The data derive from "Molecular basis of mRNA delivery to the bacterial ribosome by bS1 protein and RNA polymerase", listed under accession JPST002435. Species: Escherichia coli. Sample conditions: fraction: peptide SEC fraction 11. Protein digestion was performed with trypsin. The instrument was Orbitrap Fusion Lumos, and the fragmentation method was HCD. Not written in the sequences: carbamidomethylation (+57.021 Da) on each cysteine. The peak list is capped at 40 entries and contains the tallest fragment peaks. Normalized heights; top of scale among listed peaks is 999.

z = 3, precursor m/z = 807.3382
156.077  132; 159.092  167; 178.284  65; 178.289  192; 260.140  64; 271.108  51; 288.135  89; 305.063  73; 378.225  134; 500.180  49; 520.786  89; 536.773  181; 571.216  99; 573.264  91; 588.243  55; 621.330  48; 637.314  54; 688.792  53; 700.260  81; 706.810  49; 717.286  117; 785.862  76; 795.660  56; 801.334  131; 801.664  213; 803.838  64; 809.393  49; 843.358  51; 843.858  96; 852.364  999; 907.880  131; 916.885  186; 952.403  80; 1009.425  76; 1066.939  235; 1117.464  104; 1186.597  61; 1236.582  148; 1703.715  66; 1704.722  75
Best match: WTDNAEPTEDSSDYHVTTSQH (prob. 99%)
Modified residues: none; Formula: C101H142N28O42; Intensity explained: 74%; Backbone bonds with an ion: 11 of 20; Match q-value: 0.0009; Protein: Translation initiation factor IF-2 (infB, P0A706); Position in protein: 215-235; Precursor neutral mass: 2418.993 Da; Specificity: one end was not made by the enzyme
Peak labels: y1 = 156.077; W immonium = 159.092; a2 = 260.140; b2 = 288.135; b4-NH3 = 500.180; b5-NH3 = 571.216; y5 = 573.264; b5 = 588.243; y12^2+ = 688.792; b6-NH3 = 700.260; b6 = 717.286; prec-H2O^3+ = 801.334; prec-NH3^3+ = 801.664; y14^2+ = 803.838; y7 = 809.393; y15-H2O^2+ = 843.358; y15-NH3^2+ = 843.858; y15^2+ = 852.364; y16-H2O^2+ = 907.880; y16^2+ = 916.885; y17^2+ = 952.403; y18^2+ = 1009.425; y19^2+ = 1066.939; y20^2+ = 1117.464; y15 = 1703.715; y15 isotope = 1704.722